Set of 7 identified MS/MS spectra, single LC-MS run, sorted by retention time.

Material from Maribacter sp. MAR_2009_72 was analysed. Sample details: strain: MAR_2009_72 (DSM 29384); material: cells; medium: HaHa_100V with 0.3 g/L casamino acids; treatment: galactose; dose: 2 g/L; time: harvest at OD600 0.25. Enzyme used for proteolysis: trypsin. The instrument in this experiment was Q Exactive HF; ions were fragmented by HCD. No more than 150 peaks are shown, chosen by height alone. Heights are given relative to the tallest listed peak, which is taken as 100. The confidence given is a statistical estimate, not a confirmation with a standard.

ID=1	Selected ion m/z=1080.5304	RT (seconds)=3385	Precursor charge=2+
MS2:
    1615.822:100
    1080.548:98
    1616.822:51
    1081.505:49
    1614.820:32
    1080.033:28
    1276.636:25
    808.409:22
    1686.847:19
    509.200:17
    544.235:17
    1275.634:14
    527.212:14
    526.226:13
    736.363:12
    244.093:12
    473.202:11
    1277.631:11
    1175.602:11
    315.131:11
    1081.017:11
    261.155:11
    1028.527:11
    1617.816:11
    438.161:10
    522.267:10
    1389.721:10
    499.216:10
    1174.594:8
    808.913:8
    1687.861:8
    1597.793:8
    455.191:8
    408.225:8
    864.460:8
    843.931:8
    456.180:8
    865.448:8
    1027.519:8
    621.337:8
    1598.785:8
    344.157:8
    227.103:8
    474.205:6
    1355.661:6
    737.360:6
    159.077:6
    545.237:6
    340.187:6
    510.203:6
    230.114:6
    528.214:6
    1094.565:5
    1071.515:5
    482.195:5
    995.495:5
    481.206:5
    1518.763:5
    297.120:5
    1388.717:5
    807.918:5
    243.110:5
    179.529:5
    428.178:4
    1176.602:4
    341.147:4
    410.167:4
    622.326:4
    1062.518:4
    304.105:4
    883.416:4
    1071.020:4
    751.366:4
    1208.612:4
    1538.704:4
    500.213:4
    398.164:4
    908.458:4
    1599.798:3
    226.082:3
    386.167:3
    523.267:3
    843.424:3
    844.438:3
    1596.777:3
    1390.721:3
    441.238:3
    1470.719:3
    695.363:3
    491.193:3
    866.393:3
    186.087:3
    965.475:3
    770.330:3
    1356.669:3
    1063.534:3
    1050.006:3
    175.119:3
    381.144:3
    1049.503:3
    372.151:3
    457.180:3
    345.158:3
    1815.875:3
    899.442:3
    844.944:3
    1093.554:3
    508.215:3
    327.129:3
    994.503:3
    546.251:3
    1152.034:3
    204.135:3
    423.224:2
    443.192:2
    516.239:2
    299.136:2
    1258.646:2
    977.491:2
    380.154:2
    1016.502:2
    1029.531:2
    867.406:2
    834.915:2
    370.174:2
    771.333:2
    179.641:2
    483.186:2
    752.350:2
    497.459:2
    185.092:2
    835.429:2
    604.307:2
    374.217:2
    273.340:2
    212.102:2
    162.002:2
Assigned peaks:
b2	159.077
y2	204.135
b3-H2O	212.102
b3	230.114
int GAN	243.110
y3	261.155
int ANE-H2O	297.120
int ANE	315.131
b4-NH3	327.129
int PEI	340.187
b4	344.157
b4 isotope	345.158
int GANE	372.151
int ANEA	386.167
y4	408.225
int PEIT	441.238
b5-H2O	455.191
b5-NH3	456.180
b5-NH3 isotope	457.180
b5	473.202
b5 isotope	474.205
a6	516.239
y5	522.267
y5 isotope	523.267
b6-H2O	526.226
b6-NH3	527.212
b6-NH3 isotope	528.214
b6	544.235
b6 isotope	545.237
y6-NH3	604.307
y6	621.337
y7	736.363
y7 isotope	737.360
int PEITFY	751.366
b8	770.330
b8 isotope	771.333
y14 2+	807.918
y15-NH3 2+	834.915
y15 2+	843.424
y15 2+ isotope	843.931
y15 2+ 2nd isotope	844.438
y15 2+ 3rd isotope	844.944
y8	864.460
b9-NH3	866.393
b9	883.416
y16-NH3 2+	899.442
y9	1027.519
y9 isotope	1028.527
y9 2nd isotope	1029.531
precursor-NH3 2+	1071.020
precursor-NH3 2+ isotope	1071.515
y10	1174.594
y10 isotope	1175.602
y10 2nd isotope	1176.602
y11	1275.634
y11 isotope	1276.636
y11 2nd isotope	1277.631
y12	1388.717
y12 isotope	1389.721
y12 2nd isotope	1390.721
y14-NH3	1597.793
y14-NH3 isotope	1598.785
y14-NH3 2nd isotope	1599.798
y14	1614.820
y14 isotope	1615.822
y14 2nd isotope	1616.822
y14 3rd isotope	1617.816
Assignment: TGANEAPEITFYKDVNFGGK as its M+2 isotope
Chance of being right: 99%
Could also be: -
PTMs: none
Molecular formula: C97H144N24O32
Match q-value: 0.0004
Source protein: DUF2911 domain-containing protein (SAMN05192540_2098, A0A1H4NY75)
Precursor neutral mass: 2159.046 Da (M+2 peak)

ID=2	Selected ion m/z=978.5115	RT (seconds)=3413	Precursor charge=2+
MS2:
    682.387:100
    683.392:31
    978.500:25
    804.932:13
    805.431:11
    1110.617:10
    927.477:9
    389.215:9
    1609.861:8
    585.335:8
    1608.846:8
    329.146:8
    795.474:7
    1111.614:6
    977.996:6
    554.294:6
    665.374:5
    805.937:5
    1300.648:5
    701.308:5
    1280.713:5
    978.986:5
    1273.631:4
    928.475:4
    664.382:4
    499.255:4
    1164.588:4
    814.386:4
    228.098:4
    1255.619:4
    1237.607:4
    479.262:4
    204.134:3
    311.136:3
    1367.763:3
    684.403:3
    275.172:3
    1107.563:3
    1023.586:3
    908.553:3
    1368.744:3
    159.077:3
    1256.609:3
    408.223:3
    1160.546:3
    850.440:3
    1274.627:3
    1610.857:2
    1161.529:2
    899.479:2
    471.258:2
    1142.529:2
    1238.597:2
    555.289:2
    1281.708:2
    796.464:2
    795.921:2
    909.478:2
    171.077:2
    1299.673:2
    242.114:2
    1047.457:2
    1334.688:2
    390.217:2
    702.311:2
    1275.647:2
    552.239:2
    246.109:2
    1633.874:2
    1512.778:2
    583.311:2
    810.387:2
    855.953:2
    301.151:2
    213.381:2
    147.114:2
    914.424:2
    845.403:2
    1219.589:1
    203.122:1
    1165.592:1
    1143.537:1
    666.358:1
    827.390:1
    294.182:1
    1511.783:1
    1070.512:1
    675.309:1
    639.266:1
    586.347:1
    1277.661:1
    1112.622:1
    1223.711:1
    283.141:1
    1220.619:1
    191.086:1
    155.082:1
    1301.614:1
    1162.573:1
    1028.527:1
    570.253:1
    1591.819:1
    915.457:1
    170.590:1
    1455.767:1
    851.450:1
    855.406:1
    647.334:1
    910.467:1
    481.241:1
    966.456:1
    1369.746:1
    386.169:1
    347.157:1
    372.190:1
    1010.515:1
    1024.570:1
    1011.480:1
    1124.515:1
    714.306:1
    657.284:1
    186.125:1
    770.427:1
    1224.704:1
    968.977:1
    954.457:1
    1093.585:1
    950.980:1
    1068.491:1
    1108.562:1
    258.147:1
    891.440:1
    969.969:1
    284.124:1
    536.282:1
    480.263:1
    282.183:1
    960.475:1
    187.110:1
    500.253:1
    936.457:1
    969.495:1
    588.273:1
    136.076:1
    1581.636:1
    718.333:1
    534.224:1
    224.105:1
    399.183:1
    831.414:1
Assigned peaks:
y1	147.114
int PG	155.082
b2	159.077
y2-H2O	186.125
y2-NH3	187.110
y2	204.134
int PGS-H2O	224.105
b3-H2O	228.098
int PGS	242.114
b3	246.109
y3-NH3	258.147
y3	275.172
int PPV	294.182
b4-H2O	329.146
b4	347.157
y4-NH3	372.190
int PGSSG	386.169
y4	389.215
y4 isotope	390.217
int PPVN	408.223
y5-NH3	471.258
int PPVNA	479.262
int PPVNA isotope	480.263
int PGSSGI	499.255
int PPVNAG	536.282
b7-H2O	570.253
y6	585.335
b7	588.273
b8-H2O	657.284
y7-NH3	665.374
y7	682.387
y7 isotope	683.392
b9-H2O	714.306
y8	795.474
y17-H2O 2+	795.921
y17 2+	804.932
y17 2+ isotope	805.431
y17 2+ 2nd isotope	805.937
b10-H2O	827.390
b10	845.403
y9	908.553
b11-H2O	914.424
y20 2+	927.477
precursor-NH3 2+	969.495
y10	1023.586
b12	1047.457
y11-NH3	1093.585
y11	1110.617
y11 isotope	1111.614
y11 2nd isotope	1112.622
b13-H2O	1142.529
b13-H2O isotope	1143.537
b13	1160.546
y12	1223.711
y12 isotope	1224.704
b14-H2O	1255.619
b14	1273.631
b14 isotope	1274.627
y13	1280.713
y13 isotope	1281.708
y14	1367.763
y17-NH3	1591.819
y17	1608.846
y17 isotope	1609.861
y17 2nd isotope	1610.857
Assignment: TGSTPGSSGISDLLPPVNAGK as its M+1 isotope
Chance of being right: 99%
Could also be: -
PTMs: none
Molecular formula: C83H139N23O31
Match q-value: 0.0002
Precursor neutral mass: 1955.008 Da (M+1 peak)

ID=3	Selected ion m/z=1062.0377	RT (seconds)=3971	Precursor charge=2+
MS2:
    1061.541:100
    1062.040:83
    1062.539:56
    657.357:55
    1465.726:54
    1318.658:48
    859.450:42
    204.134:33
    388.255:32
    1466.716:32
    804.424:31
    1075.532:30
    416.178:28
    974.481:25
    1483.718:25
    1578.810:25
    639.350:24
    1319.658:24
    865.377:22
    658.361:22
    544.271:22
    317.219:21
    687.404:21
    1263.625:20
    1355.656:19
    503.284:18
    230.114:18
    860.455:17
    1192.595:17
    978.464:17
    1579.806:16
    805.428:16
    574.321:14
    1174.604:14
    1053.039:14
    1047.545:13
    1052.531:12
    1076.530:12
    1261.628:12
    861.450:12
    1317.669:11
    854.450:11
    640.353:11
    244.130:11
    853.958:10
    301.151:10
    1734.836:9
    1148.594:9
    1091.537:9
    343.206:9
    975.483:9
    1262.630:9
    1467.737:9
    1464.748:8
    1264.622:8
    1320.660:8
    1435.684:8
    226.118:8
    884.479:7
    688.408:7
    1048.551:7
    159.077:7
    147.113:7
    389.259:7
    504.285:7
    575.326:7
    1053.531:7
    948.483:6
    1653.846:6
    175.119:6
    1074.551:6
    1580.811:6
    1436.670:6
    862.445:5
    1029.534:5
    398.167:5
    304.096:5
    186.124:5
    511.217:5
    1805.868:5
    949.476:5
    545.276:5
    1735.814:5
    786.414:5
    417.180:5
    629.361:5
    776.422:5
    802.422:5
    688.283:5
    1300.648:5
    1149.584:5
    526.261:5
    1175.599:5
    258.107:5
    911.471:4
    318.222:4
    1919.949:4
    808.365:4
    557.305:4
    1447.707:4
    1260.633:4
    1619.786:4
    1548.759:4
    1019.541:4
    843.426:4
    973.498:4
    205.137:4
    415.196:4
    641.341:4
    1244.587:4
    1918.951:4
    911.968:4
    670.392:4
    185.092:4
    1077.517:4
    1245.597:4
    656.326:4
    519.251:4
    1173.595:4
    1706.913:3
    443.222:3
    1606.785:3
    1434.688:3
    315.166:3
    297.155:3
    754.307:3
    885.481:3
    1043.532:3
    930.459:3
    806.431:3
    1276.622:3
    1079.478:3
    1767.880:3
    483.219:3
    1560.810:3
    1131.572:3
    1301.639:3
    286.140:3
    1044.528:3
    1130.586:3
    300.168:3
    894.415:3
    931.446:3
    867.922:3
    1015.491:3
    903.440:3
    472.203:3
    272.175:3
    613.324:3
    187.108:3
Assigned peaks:
y1	147.113
b2	159.077
y2-H2O	186.124
y2-NH3	187.108
y2	204.134
y2 isotope	205.137
b3	230.114
int DK	244.130
int AAD	258.107
int GDL	286.140
b4	301.151
int ADK	315.166
y3	317.219
y3 isotope	318.222
y4	388.255
int KLF	389.259
b5-H2O	398.167
b5	416.178
b5 isotope	417.180
y5	503.284
int DKLF	504.285
b6-H2O	526.261
b6	544.271
b6 isotope	545.276
y6-NH3	557.305
y6	574.321
y6 isotope	575.326
a7	629.361
b7-H2O	639.350
b7-H2O isotope	640.353
b7	657.357
b7 isotope	658.361
y7	687.404
y7 isotope	688.408
b8-H2O	786.414
y8	802.422
b8	804.424
b8 isotope	805.428
b8 2nd isotope	806.431
b9-H2O	843.426
y17 2+	853.958
y9	859.450
y9 isotope	860.455
b18 2+	867.922
b19-H2O 2+	894.415
b19 2+	903.440
y18 2+	911.471
y18 2+ isotope	911.968
b10-H2O	930.459
b10-NH3	931.446
b10	948.483
y20-H2O 2+	973.498
y10	974.481
y10 isotope	975.483
b11-H2O	1029.534
b11	1047.545
b11 isotope	1048.551
precursor-H2O 2+	1052.531
precursor-H2O 2+ isotope	1053.039
precursor 2+	1061.541
precursor 2+ isotope	1062.040
precursor 2+ 2nd isotope	1062.539
y11	1075.532
y11 isotope	1076.530
b12-H2O	1130.586
b12-NH3	1131.572
b12	1148.594
y12	1174.604
y12 isotope	1175.599
y13-NH3	1244.587
y13-NH3 isotope	1245.597
y13	1261.628
y13 isotope	1262.630
b13	1263.625
b13 isotope	1264.622
y14-H2O	1300.648
y14	1318.658
y14 isotope	1319.658
y14 2nd isotope	1320.660
b15	1435.684
y15-H2O	1447.707
y15	1465.726
b16	1548.759
y16-H2O	1560.810
y16	1578.810
y16 isotope	1579.806
y16 2nd isotope	1580.811
b17	1619.786
y17	1706.913
b18	1734.836
b19	1805.868
b20	1918.951
b20 isotope	1919.949
Assignment: TGAADKLFGSVTN[Deamidated]GDLADALGK as its M+1 isotope
Chance of being right: 90%
Could also be: -
PTMs: deamidation on N13
Molecular formula: C91H148N24O34
Precursor neutral mass: 2122.061 Da (M+1 peak)

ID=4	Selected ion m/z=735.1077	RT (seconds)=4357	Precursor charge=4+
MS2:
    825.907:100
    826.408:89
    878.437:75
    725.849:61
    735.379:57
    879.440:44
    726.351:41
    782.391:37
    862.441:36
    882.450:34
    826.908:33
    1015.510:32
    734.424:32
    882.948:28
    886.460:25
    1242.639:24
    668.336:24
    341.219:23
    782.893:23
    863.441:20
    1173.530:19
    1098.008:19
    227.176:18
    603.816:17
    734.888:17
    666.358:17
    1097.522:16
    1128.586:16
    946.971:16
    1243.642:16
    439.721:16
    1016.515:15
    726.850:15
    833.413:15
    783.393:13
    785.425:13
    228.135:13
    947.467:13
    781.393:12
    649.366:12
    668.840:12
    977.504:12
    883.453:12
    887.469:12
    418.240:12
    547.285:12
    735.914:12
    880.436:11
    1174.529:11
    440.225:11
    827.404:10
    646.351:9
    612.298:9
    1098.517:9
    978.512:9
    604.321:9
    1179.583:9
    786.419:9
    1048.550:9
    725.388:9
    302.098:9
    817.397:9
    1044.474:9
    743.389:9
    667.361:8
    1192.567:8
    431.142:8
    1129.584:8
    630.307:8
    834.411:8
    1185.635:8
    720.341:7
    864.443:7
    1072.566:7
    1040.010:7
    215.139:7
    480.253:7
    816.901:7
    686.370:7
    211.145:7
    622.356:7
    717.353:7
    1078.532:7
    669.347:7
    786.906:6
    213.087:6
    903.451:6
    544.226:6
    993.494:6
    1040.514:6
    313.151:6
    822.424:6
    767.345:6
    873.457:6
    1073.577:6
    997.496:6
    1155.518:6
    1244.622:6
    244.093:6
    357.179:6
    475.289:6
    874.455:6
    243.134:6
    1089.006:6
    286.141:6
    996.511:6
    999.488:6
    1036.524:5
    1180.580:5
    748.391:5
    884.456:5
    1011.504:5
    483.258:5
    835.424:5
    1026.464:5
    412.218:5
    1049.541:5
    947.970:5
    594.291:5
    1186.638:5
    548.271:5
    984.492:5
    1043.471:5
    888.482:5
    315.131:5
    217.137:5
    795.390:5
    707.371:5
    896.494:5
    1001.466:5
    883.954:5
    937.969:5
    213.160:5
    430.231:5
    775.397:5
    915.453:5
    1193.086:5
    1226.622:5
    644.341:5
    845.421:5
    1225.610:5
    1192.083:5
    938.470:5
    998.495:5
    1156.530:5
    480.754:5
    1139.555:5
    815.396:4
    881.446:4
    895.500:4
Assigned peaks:
int EI-CO	215.139
int EI	243.134
int IN[Deamidated]G	286.141
int N[Deamidated]GE	302.098
b4-H2O	313.151
int QEV	357.179
b5-H2O	412.218
y4	418.240
b5	430.231
int N[Deamidated]GEE	431.142
b6-H2O	483.258
y5	547.285
y10 2+	603.816
y10 2+ isotope	604.321
b7-H2O	612.298
b7	630.307
y6	646.351
y11 2+	668.336
y11 2+ isotope	668.840
y11 2+ 2nd isotope	669.347
b8-H2O	725.388
y12 2+	725.849
y12 2+ isotope	726.351
y12 2+ 2nd isotope	726.850
b8	743.389
y7	775.397
y13 2+	782.391
y13 2+ isotope	782.893
y13 2+ 2nd isotope	783.393
y14-H2O 2+	816.901
y14-NH3 2+	817.397
y14 2+	825.907
y14 2+ isotope	826.408
y14 2+ 2nd isotope	826.908
y14 2+ 3rd isotope	827.404
y15-H2O 2+	873.457
y15 2+	882.450
y15 2+ isotope	882.948
y15 2+ 2nd isotope	883.453
y15 2+ 3rd isotope	883.954
y8	903.451
b10	915.453
y16-H2O 2+	937.969
y16-H2O 2+ isotope	938.470
y16 2+	946.971
y16 2+ isotope	947.467
y16 2+ 2nd isotope	947.970
y17 2+	1011.504
b11-H2O	1026.464
y18 2+	1040.010
y18 2+ isotope	1040.514
b11	1044.474
y19-NH3 2+	1089.006
y19 2+	1097.522
b12-H2O	1155.518
b12-H2O isotope	1156.530
b12	1173.530
b12 isotope	1174.529
Assignment: VGSSVAEIN[Deamidated]GEEISIDEFRQEVETAAR as its M+1 isotope
Chance of being right: 90%
Could also be: -
PTMs: deamidation on N9
Molecular formula: C123H198N34O49
Precursor neutral mass: 2936.402 Da (M+1 peak)

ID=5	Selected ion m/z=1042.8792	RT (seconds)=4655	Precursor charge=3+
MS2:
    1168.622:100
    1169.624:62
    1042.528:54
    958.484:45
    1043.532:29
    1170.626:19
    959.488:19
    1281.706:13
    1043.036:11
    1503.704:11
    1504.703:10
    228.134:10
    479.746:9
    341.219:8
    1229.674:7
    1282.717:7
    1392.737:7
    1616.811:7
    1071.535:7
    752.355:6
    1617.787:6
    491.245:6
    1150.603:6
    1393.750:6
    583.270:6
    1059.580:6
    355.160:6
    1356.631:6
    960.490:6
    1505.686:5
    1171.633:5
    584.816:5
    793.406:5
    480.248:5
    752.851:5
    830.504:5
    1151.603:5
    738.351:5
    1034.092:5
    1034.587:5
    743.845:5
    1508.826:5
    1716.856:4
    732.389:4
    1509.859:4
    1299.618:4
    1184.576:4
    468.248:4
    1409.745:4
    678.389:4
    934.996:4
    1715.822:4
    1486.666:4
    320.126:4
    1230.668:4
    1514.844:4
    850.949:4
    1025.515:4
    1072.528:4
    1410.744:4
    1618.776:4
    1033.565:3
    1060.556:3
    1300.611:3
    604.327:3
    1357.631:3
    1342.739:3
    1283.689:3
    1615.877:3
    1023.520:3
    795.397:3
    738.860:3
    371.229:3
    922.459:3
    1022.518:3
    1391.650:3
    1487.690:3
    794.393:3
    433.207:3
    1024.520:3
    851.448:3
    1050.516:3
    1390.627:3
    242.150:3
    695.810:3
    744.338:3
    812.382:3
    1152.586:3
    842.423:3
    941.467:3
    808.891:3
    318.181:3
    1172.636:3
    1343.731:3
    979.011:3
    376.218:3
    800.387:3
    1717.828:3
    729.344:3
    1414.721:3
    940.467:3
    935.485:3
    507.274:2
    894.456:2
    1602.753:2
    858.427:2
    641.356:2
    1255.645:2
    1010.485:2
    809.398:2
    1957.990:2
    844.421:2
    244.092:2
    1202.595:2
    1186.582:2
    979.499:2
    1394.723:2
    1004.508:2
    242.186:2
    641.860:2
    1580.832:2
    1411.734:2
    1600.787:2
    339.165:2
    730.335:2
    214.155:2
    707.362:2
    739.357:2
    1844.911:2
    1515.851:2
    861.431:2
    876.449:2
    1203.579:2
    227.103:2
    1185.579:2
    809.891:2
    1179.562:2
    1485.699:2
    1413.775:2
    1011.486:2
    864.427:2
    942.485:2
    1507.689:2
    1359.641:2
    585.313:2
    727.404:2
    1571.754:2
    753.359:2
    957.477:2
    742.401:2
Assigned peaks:
int QL-CO	214.155
int PE	227.103
int LN	228.134
int QL	242.150
b2	242.186
int NE	244.092
int GFI	318.181
int DGF	320.126
int IVQ	341.219
int PEQ	355.160
b3	371.229
y3	376.218
int IDGF	433.207
int LPEQ	468.248
y8 2+	479.746
y8 2+ isotope	480.248
y4	491.245
int PEQID	583.270
y10 2+	584.816
y10 2+ isotope	585.313
y5	604.327
y11 2+	641.356
y11 2+ isotope	641.860
b6	727.404
y6	732.389
b13-NH3 2+	743.845
b13 2+	752.355
b13 2+ isotope	752.851
b13 2+ 2nd isotope	753.359
b14-NH3 2+	800.387
b14 2+	808.891
b14 2+ isotope	809.398
b7	842.423
b15 2+	858.427
y7	861.431
b16 2+	922.459
y8-H2O	940.467
y8-NH3	941.467
y8	958.484
y8 isotope	959.488
y8 2nd isotope	960.490
b17 2+	979.011
y26 3+	1004.508
y10-H2O	1150.603
y10-H2O isotope	1151.603
y10	1168.622
y10 isotope	1169.624
y10 2nd isotope	1170.626
y10 3rd isotope	1171.633
b10	1184.576
b10 isotope	1185.579
b10 2nd isotope	1186.582
y11	1281.706
y11 isotope	1282.717
b11	1299.618
b11 isotope	1300.611
b12	1356.631
b12 isotope	1357.631
y12-NH3	1392.737
y12-NH3 isotope	1393.750
y12	1409.745
y12 isotope	1410.744
b13-H2O	1485.699
b13-NH3	1486.666
b13	1503.704
b13 isotope	1504.703
y13	1508.826
b15	1715.822
Assignment: IKELNEDDNIDGFIVQLPLPEQIDTQK as its M+2 isotope
Chance of being right: 99%
Could also be: -
PTMs: none
Molecular formula: C138H222N34O48
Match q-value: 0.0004
Precursor neutral mass: 3125.616 Da (M+2 peak)

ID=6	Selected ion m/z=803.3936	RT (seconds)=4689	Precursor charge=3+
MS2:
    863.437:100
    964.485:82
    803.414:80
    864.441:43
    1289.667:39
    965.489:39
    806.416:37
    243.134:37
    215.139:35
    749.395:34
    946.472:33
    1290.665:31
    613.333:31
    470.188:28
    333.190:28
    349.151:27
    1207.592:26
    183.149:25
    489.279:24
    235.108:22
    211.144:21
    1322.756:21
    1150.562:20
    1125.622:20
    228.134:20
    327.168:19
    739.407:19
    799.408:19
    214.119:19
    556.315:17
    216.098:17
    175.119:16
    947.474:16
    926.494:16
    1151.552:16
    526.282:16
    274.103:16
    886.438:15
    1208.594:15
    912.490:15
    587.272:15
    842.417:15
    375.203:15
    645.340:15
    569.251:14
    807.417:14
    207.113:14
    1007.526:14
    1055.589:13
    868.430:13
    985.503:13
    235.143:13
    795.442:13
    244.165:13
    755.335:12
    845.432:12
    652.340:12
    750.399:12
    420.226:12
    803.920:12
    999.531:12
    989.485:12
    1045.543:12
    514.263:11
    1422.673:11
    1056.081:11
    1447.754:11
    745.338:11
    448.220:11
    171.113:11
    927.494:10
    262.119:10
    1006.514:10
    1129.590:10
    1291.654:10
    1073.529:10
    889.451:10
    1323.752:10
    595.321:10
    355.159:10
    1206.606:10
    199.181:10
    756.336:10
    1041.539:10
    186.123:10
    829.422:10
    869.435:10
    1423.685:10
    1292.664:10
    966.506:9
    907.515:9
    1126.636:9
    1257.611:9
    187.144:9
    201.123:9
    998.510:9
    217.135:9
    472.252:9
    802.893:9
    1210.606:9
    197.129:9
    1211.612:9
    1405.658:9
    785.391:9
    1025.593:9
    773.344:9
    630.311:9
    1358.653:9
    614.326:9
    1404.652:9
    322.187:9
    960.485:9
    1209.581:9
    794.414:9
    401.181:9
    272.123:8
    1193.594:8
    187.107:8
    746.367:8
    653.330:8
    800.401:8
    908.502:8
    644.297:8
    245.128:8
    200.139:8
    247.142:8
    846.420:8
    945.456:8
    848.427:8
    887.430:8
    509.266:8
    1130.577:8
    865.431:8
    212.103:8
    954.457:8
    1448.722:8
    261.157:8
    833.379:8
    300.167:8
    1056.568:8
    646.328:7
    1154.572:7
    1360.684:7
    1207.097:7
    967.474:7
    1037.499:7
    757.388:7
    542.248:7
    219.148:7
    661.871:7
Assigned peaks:
y1	175.119
int GGP	212.103
int GVG	214.119
int TGG	216.098
int GVD	272.123
b3	274.103
y3	333.190
b4-H2O	355.159
y7 2+	375.203
int DVW	401.181
b5-H2O	470.188
y5-NH3	472.252
y5	489.279
int DVWL	514.263
b6-H2O	569.251
b6	587.272
y6	652.340
y7	749.395
y7 isotope	750.399
b7-H2O	755.335
b7-H2O isotope	756.336
b7	773.344
y8	806.416
y8 isotope	807.417
y9-H2O	845.432
y9-NH3	846.420
y9	863.437
y9 isotope	864.441
b8-H2O	868.430
b8-H2O isotope	869.435
b8	886.438
y10-H2O	946.472
y10-H2O isotope	947.474
y18 2+	960.485
y10	964.485
y10 isotope	965.489
b9-H2O	967.474
b9	985.503
y22-H2O 2+	1130.577
y11	1150.562
y12	1207.592
y12 isotope	1208.594
b12	1257.611
y14-H2O	1404.652
y14-NH3	1405.658
y14	1422.673
y14 isotope	1423.685
Assignment: ESGVDVWLVNTGWTGGPYGVGTR as its M+1 isotope
Chance of being right: 99%
Could also be: -
PTMs: none
Molecular formula: C108H159N29O34
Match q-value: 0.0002
Source protein: Phosphoenolpyruvate carboxykinase (ATP) (pckA, A0ABY0UZJ8)
Precursor neutral mass: 2407.159 Da (M+1 peak)

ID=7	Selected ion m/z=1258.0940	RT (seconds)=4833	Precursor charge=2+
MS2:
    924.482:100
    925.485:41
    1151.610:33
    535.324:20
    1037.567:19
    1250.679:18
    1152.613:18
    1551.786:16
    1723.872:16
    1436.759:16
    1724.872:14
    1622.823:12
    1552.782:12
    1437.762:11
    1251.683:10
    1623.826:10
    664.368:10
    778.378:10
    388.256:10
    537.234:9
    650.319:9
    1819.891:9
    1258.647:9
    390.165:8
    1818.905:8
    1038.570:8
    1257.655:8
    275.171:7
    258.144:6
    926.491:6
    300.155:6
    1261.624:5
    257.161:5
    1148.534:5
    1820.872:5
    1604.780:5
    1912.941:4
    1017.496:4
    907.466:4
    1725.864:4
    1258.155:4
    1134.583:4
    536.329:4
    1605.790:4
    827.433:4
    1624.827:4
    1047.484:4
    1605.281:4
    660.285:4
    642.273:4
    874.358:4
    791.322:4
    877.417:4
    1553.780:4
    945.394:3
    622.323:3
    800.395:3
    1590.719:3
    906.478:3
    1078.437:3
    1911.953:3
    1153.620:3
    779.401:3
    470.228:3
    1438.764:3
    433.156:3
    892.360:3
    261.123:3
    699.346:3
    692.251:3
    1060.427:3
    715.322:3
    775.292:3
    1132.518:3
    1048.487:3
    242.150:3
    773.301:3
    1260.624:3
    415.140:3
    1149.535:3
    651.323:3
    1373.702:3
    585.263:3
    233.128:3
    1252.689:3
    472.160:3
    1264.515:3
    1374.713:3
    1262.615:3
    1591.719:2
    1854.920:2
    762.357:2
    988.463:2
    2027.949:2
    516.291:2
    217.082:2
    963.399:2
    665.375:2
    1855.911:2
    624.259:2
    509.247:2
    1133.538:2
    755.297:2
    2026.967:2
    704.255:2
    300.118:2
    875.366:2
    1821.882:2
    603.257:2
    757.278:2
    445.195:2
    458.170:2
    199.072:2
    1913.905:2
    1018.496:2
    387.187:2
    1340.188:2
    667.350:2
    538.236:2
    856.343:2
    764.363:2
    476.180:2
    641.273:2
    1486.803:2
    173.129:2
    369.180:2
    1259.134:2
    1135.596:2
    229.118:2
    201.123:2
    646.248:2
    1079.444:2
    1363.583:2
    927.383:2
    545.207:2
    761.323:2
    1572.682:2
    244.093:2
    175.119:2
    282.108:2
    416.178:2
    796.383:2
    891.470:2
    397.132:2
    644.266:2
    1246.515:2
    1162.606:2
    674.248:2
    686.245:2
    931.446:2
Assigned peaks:
int ES-H2O	199.072
int VE-CO	201.123
int ES	217.082
int VE	229.118
int PY-CO	233.128
int LQ	242.150
y2-H2O	257.161
y2-NH3	258.144
int PY	261.123
y2	275.171
b3	300.155
b4-H2O	369.180
b4	387.187
y3	388.256
int PYE	390.165
int ESTD	433.156
b5-H2O	470.228
y4	535.324
y4 isotope	536.329
int PYEF	537.234
int PYEF isotope	538.236
b6	603.257
b7-H2O	642.273
int PYEFL	650.319
int PYEFL isotope	651.323
b7	660.285
y5	664.368
y5 isotope	665.375
int PYEFLQ	778.378
b8	791.322
y6	827.433
b9-H2O	874.358
b9-H2O isotope	875.366
y7-H2O	906.478
y7	924.482
y7 isotope	925.485
y7 2nd isotope	926.491
b10-H2O	945.394
y8	1037.567
y8 isotope	1038.570
b11-H2O	1060.427
b11	1078.437
b11 isotope	1079.444
y9-NH3	1134.583
y9-NH3 isotope	1135.596
y9	1151.610
y9 isotope	1152.613
y9 2nd isotope	1153.620
b12-H2O	1246.515
y10	1250.679
y10 isotope	1251.683
y10 2nd isotope	1252.689
b12	1264.515
b13	1363.583
y11	1436.759
y11 isotope	1437.762
y11 2nd isotope	1438.764
y12	1551.786
y12 isotope	1552.782
y12 2nd isotope	1553.780
b15	1590.719
b15 isotope	1591.719
y13	1622.823
y13 isotope	1623.826
y13 2nd isotope	1624.827
y14	1723.872
y14 isotope	1724.872
y14 2nd isotope	1725.864
y15	1854.920
y15 isotope	1855.911
y17	2026.967
Assignment: AVESTDGMTADWVNLPYEFLQK as its M+1 isotope
Chance of being right: 99%
Could also be: -
PTMs: none
Molecular formula: C113H168N26O37S
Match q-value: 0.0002
Precursor neutral mass: 2514.173 Da (M+1 peak)